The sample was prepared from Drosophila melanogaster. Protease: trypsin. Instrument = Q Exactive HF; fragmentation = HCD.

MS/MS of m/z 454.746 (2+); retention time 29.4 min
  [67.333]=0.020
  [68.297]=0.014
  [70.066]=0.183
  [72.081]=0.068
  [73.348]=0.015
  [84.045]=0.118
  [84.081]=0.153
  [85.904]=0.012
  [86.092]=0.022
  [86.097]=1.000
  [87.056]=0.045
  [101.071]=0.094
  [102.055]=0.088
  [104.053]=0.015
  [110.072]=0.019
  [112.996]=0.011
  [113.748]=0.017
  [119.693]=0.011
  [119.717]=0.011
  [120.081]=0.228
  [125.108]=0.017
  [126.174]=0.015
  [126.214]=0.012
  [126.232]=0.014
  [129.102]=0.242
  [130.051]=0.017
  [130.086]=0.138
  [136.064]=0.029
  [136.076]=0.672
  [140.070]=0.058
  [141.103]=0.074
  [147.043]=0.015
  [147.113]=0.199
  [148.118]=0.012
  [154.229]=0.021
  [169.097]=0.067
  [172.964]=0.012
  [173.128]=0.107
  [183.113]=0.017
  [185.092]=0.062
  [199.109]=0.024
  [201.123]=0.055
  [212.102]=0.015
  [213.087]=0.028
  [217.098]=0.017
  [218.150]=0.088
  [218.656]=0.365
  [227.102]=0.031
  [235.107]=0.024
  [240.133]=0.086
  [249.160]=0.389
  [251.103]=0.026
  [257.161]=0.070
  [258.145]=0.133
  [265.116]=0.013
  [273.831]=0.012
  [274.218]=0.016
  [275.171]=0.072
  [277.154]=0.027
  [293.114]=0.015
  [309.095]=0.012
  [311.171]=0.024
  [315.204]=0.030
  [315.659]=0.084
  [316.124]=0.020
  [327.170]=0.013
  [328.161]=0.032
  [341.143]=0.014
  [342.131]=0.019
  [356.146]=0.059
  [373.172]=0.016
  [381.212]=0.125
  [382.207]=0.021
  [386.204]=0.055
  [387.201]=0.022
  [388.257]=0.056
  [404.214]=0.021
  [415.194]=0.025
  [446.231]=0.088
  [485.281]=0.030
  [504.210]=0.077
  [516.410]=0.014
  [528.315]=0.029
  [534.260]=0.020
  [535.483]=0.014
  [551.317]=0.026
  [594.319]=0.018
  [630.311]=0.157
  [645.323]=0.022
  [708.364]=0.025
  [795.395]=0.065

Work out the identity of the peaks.
86.097 imm. L/I, 136.076 imm. Y, 129.102 y1-18, 147.113 y1, 84.081 imm. K-17, 130.086 y1-17, 381.212 y3, 173.128 a2, 218.150 y2, 446.231 prec-17^2+, 72.081 imm. V, 795.395 y7, 201.123 b2, 87.056 imm. N, 328.161 NNV internal, 708.364 y6, 415.194 SNNV internal, 316.124 SNN internal, 594.319 y5, 183.113 b2-18, 148.118 y1 isotope

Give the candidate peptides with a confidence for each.
LSNNVYAK (prob. 99%)

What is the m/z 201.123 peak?
m/z 201.123 is due to b2, that is, the first 2 residues (LS), charge 1+.

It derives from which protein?
Mitochondrial nucleoid factor 1 (Dmel\CG46459, A0A6H2EGA2), residues 59 to 66.